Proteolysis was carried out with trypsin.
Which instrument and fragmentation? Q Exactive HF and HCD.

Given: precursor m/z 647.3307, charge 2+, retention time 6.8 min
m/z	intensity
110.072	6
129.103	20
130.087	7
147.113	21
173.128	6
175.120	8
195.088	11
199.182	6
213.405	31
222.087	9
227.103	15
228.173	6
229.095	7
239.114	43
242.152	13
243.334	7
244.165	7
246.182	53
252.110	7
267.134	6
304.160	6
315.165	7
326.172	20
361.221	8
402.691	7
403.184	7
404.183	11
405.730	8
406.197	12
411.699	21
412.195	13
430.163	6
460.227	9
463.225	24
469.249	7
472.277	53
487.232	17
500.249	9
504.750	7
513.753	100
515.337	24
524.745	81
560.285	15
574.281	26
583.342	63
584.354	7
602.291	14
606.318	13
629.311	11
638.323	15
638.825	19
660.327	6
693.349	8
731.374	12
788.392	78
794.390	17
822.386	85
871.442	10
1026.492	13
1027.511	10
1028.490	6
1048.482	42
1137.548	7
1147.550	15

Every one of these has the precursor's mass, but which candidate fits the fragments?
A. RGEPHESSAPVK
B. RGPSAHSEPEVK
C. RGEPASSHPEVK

Best fit: B

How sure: 99%
Ions assigned: 147.113 -> y1 | 246.182 -> y2 | 472.277 -> y4 | 1137.548 -> y11 | 469.249 -> b5 | 606.318 -> b6 | 693.349 -> b7 | 822.386 -> b8 | 411.699 -> b8(2+) | 460.227 -> b9(2+) | 1048.482 -> b10 | 524.745 -> b10(2+) | 1147.550 -> b11 | 574.281 -> b11(2+) | 129.103 -> y1-H2O | 130.087 -> y1-NH3 | 228.173 -> y2-H2O | 402.691 -> b8-H2O(2+) | 403.184 -> b8-NH3(2+) | 794.390 -> a8 | 638.323 -> precursor-H2O(2+) | 638.825 -> precursor-NH3(2+) | 227.103 -> EP internal | 326.172 -> PEV internal | 110.072 -> imm(H)